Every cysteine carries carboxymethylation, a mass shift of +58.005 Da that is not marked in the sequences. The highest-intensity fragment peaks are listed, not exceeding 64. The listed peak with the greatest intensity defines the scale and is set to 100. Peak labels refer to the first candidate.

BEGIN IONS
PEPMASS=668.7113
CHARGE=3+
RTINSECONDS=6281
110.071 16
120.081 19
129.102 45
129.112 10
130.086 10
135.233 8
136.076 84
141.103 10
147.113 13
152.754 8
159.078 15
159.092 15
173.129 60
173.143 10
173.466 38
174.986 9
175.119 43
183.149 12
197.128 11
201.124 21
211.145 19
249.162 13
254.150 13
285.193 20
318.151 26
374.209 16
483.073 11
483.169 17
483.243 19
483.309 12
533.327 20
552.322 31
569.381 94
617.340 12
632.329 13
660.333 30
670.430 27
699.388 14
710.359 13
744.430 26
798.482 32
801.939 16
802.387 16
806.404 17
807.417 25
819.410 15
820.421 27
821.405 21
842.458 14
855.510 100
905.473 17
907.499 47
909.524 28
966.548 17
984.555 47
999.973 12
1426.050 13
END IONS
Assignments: 175.119 [y1] | 569.381 [y5] | 285.193 [y5(2+)] | 670.430 [y6] | 798.482 [y8] | 855.510 [y9] | 984.555 [y10] | 744.430 [b6] | 907.499 [b7] | 632.329 [b11(2+)] | 966.548 [y10-H2O] | 183.149 [internal PL-CO] | 197.128 [internal PV] | 211.145 [internal PL] | 374.209 [internal YPL] | 136.076 [Y immonium]
Call: IKEYPLYIEGGATPVVVR
Match probability: 0.99
Other candidates: none
Mass error: +1.4 ppm
Bond coverage: 9 of 17
Observed mass: 2003.112 Da
Order not fixed by the main ion series: I1-L6, P14-V17

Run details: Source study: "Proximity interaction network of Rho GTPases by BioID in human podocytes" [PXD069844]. Organism(s): Homo sapiens. Proteins were digested with trypsin. Mass spectrometer: Orbitrap Fusion.